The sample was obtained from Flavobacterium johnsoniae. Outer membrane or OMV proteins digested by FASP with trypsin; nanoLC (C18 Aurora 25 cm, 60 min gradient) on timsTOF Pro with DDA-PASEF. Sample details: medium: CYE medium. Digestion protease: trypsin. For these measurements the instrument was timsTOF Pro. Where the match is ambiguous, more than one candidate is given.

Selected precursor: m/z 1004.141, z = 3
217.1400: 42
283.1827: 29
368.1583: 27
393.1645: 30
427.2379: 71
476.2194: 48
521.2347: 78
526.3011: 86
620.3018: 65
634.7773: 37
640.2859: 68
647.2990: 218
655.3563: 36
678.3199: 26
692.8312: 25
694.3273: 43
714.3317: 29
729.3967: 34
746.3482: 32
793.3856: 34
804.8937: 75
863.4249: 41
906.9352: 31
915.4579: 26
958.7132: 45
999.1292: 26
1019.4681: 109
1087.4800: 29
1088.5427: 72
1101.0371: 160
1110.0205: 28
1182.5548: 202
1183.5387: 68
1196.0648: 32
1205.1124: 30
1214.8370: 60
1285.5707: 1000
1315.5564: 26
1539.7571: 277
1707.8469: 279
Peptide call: unknown